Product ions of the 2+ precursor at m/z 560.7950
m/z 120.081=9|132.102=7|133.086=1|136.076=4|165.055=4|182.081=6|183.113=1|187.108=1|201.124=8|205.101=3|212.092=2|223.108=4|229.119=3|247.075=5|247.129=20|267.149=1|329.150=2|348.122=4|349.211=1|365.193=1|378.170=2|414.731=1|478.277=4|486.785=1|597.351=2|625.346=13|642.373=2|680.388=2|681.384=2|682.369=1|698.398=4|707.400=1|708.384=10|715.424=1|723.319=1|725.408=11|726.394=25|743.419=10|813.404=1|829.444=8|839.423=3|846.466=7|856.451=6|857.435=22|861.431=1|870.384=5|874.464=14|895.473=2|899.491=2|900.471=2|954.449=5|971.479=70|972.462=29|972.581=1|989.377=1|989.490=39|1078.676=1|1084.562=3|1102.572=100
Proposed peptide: QPRLFTMDL
Estimated confidence: high
Close rivals: none in contention
Elemental formula: C50H81N13O14S; Precursor error: +0.7 ppm; Bond coverage: 5 of 8; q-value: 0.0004; Protein's organism: Homo sapiens; Residues whose order the peaks leave open: Q1-P2, R3-F5
What each peak is:
m/z 120.081=9 = immonium F|132.102=7 = y1|133.086=1 = ?|136.076=4 = ?|165.055=4 = ?|182.081=6 = ?|183.113=1 = ?|187.108=1 = ?|201.124=8 = ?|205.101=3 = ?|212.092=2 = ?|223.108=4 = ?|229.119=3 = y2-18|247.075=5 = int(MD)|247.129=20 = y2|267.149=1 = ?|329.150=2 = ?|348.122=4 = int(TMD)|349.211=1 = ?|365.193=1 = b3-17|378.170=2 = y3|414.731=1 = ?|478.277=4 = b4-17|486.785=1 = ?|597.351=2 = ?|625.346=13 = b5-17|642.373=2 = b5|680.388=2 = ?|681.384=2 = ?|682.369=1 = ?|698.398=4 = ?|707.400=1 = ?|708.384=10 = ?|715.424=1 = a6|723.319=1 = ?|725.408=11 = b6-18|726.394=25 = b6-17|743.419=10 = b6|813.404=1 = ?|829.444=8 = ?|839.423=3 = ?|846.466=7 = a7|856.451=6 = b7-18|857.435=22 = b7-17|861.431=1 = ?|870.384=5 = ?|874.464=14 = b7|895.473=2 = y7|899.491=2 = ?|900.471=2 = ?|954.449=5 = ?|971.479=70 = b8-18|972.462=29 = b8-17|972.581=1 = ?|989.377=1 = ?|989.490=39 = b8|1078.676=1 = ?|1084.562=3 = ?|1102.572=100 = ?

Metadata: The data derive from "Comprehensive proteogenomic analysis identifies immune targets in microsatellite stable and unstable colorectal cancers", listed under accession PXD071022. Species sampled: Homo sapiens. Sample conditions: material: primary tumor tissue (colon); clinical group: colorectal adenocarcinoma; extract: HLA class I peptides (W6/32 immunoprecipitation). The peptides were not produced by a protease digestion step. Tandem mass spectra were obtained on Orbitrap Ascend.